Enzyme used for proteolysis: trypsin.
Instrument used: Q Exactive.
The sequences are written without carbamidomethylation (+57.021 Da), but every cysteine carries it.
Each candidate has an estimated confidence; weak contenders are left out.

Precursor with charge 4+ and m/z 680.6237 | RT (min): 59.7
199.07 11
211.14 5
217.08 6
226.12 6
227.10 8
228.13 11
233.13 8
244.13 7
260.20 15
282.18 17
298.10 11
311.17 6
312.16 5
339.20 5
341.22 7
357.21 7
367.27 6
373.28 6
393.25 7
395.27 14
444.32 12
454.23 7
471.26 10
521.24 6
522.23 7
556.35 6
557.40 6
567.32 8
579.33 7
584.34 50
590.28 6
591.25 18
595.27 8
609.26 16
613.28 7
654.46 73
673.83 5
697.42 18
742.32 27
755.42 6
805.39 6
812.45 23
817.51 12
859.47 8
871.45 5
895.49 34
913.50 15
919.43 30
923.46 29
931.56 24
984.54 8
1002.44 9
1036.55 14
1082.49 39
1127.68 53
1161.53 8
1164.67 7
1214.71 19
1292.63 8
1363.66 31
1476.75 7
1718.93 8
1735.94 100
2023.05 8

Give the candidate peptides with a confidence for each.
DKINILDTAPEGTHSPVNYPIAIIK
Assignment confidence: near certain, 99%

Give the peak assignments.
[(260.20, "y2"), (373.28, "y3"), (444.32, "y4"), (557.40, "y5"), (654.46, "y6"), (817.51, "y7"), (931.56, "y8"), (1127.68, "y10"), (1214.71, "y11"), (1735.94, "y16"), (2023.05, "y19"), (244.13, "b2"), (357.21, "b3"), (471.26, "b4"), (584.34, "b5"), (697.42, "b6"), (812.45, "b7"), (913.50, "b8"), (984.54, "b9"), (859.47, "y16-H2O²⁺"), (226.12, "b2-H2O"), (227.10, "b2-NH3"), (339.20, "b3-H2O"), (454.23, "b4-NH3"), (567.32, "b5-NH3"), (895.49, "b8-H2O"), (556.35, "a5"), (199.07, "internal DT-H2O"), (211.14, "internal PI"), (217.08, "internal DT"), (228.13, "internal IN"), (282.18, "internal PIA"), (311.17, "internal PVN"), (341.22, "internal INI"), (395.27, "internal PIAI"), (522.23, "internal PEGTH"), (609.26, "internal PEGTHS")]
Probable co-eluting peptide: CHTTIEPYLSEQWFVK [z=3] - b2 298.10, y3 393.25, y4 579.33, b5 613.28, b6 742.32, y7 923.46, b8 1002.44, y8 1036.55